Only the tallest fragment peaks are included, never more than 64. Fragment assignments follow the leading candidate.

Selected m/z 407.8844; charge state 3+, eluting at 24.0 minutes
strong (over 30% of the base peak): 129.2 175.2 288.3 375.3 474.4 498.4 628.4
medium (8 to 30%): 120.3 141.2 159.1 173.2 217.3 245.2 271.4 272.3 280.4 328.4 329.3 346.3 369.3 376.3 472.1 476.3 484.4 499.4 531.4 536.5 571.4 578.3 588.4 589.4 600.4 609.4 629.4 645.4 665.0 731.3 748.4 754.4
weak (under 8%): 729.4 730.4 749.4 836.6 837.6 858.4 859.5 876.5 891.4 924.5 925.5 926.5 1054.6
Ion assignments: 175.2 is y1 +R | 288.3 is y2 +I | 375.3 is y3 +S | 474.4 is y4 +V | 588.4 is y5 +N | 645.4 is y6 +G | 329.3 is b3 +KCP | 476.3 is b4 +F | 748.4 is b7 +TGN | 571.4 is y5-NH3 | 628.4 is y6-NH3 | 729.4 is y7-NH3 | 280.4 is b5-H2O++ | 120.3 is F immonium | 376.3 is y3 13C | 589.4 is y5 13C | 629.4 is y6-NH3 13C | 749.4 is b7 13C
Top candidate: KCPFTGNVSIR
Match probability: 99%
Alternatives: none close
Mass error: -1.8 ppm | Matched intensity: 53% | Observed mass: 1220.631 Da

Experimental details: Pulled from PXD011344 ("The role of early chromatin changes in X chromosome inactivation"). Taxonomy: Mus musculus. Conditions of this sample: strain: TX1072 female embryonic stem cell line or derived clone; material: embryonic stem cell nuclear extract; extract: anti-FLAG immunoprecipitation, on-bead digest. Proteolysis: trypsin. Peptides were fragmented with HCD and the spectra were recorded on Orbitrap Fusion. Expect fragment mass errors of up to 0.5 m/z.